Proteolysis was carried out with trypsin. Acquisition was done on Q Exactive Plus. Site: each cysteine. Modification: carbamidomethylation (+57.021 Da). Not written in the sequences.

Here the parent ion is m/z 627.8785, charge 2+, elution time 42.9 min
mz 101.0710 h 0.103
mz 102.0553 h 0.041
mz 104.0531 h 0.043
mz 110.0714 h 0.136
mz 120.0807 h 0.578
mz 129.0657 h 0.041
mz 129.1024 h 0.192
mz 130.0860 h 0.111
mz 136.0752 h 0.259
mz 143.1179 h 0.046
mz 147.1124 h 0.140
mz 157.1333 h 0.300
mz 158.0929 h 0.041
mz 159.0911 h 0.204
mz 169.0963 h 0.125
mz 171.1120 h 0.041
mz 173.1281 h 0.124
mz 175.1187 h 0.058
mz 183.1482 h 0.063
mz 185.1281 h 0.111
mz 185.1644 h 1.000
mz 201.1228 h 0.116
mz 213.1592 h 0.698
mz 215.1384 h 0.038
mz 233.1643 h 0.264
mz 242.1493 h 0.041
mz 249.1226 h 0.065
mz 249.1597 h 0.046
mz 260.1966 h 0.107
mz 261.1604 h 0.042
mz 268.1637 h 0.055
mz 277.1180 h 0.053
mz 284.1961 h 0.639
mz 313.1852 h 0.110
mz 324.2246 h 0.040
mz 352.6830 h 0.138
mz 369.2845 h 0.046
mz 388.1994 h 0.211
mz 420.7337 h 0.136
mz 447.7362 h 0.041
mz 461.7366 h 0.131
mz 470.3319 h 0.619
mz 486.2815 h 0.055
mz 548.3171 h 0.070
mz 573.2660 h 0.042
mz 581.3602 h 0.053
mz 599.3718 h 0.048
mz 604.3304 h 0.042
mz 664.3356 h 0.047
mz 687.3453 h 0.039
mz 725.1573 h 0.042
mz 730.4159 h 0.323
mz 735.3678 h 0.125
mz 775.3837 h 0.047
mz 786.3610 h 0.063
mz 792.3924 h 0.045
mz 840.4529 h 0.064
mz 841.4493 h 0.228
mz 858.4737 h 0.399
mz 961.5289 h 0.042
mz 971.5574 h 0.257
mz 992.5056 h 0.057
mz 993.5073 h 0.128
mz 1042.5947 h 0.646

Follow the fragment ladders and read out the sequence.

Precursor m/z 627.8785 at 2+ works out to 1253.742 Da neutral mass.

Reading from the C-terminal end, the y series starts at water plus a proton (19.018):
y1 147.1124: +128.0946 = K
y2 260.1966: +113.0842 = L/I
y4 470.3319: +210.1353 = a gap (could be L/I + P, in either order)
y5 599.3718: +129.0399 = E
y6 730.4159: +131.0441 = M
y7 858.4737: +128.0578 = Q
y8 971.5574: +113.0837 = L/I
y9 1042.5947: +71.0373 = A
Subtract the last y ion from the whole peptide (MH+): 212.16 = a gap (could be L/I + V, in either order)

Beginning at a proton (1.007), read the b ions from the N-terminus:
b2 213.1592: +212.1519 = a gap (could be L/I + V, in either order)
b3 284.1961: +71.0369 = A

So far the sequence reads [212.1519 Da]ALQME[210.1353 Da]LK, with masses in place of the unread parts. Each L may be isoleucine.

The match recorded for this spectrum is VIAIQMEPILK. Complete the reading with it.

212.1519 = VI (calculated 212.152)
210.1353 = PI (calculated 210.137)
The whole peptide comes to 1253.742 Da, against 1253.742 measured.

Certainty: 0.99
Matched peaks: 147.1124 -> y1; 260.1966 -> y2; 470.3319 -> y4; 599.3718 -> y5; 730.4159 -> y6; 858.4737 -> y7; 971.5574 -> y8; 486.2815 -> y8++; 1042.5947 -> y9; 213.1592 -> b2; 284.1961 -> b3; 129.1024 -> y1-H2O; 130.0860 -> y1-NH3; 581.3602 -> y5-H2O; 841.4493 -> y7-NH3; 420.7337 -> y7-H2O++; 185.1644 -> a2; 157.1333 -> internal IA-CO; 185.1281 -> internal IA; 242.1493 -> internal IQ; 313.1852 -> internal AIQ; 324.2246 -> internal PIL; 101.0710 -> imm Q; 102.0553 -> imm E; 104.0531 -> imm M